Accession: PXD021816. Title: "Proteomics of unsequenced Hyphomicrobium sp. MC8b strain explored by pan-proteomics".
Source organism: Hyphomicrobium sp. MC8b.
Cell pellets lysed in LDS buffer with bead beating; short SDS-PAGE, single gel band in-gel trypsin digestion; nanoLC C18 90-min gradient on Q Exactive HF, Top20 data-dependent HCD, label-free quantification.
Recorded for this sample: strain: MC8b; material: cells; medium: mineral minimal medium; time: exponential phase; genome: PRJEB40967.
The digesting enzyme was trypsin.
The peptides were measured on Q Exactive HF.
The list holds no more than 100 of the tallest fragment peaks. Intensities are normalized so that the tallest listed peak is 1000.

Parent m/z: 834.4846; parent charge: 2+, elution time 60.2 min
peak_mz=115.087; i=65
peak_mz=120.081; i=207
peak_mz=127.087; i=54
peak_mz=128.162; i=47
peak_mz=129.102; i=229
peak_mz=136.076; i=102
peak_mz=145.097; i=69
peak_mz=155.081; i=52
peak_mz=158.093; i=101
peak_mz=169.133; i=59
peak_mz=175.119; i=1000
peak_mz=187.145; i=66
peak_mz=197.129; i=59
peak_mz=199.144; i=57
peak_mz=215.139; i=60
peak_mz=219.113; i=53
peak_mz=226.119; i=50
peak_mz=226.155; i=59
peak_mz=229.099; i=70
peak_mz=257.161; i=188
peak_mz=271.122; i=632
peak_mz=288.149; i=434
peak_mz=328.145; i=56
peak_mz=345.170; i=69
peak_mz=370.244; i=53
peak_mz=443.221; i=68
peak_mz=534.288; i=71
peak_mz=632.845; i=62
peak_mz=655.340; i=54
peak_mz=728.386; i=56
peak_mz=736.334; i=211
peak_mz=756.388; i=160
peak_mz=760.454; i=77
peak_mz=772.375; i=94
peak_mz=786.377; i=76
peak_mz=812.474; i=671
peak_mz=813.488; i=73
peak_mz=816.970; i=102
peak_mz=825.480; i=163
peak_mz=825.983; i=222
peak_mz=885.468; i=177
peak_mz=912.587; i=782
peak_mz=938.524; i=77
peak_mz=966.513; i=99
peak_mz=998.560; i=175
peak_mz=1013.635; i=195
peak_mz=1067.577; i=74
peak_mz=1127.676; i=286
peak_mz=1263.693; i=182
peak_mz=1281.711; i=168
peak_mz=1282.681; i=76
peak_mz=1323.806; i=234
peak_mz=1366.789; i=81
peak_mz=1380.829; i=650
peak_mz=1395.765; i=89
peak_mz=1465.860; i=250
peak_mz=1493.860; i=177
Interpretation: none found